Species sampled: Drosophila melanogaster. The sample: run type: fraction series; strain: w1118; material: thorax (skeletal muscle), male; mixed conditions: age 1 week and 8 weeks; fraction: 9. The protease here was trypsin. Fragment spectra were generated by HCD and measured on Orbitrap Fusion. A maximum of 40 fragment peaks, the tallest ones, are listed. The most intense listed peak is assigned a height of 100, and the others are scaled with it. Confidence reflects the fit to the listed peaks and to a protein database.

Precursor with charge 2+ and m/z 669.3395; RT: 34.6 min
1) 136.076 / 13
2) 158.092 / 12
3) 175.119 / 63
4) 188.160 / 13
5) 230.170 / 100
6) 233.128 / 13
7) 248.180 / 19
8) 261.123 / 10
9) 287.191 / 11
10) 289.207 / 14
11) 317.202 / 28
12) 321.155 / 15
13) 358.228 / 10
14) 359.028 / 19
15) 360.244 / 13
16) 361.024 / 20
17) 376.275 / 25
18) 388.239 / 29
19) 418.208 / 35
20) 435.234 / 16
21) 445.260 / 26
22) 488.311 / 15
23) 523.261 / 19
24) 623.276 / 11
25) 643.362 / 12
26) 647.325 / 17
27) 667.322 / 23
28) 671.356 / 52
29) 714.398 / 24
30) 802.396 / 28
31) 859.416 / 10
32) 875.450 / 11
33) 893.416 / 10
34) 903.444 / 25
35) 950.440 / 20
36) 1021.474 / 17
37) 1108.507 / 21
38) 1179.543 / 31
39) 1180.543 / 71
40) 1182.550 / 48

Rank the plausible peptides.
(+229.16)-SAGPEMTPYR (0.99)

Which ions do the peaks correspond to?
whole tag at 230.170; y1 at 175.119; b5 at 671.356; y3-NH3 at 418.208; b2 at 388.239; b6 at 802.396; b1 at 317.202; b3 at 445.260; b7 at 903.444; y5 at 667.322; y8 at 950.440; y9 at 1021.474; y3 at 435.234; y2-NH3 at 321.155; a1 at 289.207; a2 at 360.244; internal-PY-CO at 233.128; Imm-Y at 136.076; y1-NH3 at 158.092; a5 at 643.362; a7 at 875.450; y7 at 893.416; internal-PY at 261.123

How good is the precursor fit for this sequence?
The calculated m/z equals 669.3397; accordingly, the error equals -0.3 ppm.

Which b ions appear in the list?
b1, b2, b3, b5, b6 and b7.

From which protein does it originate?
Uncharacterized protein, isoform A (CT34848, Q9VZI4), residues 357 to 366; number of other genes with the same peptide: 4.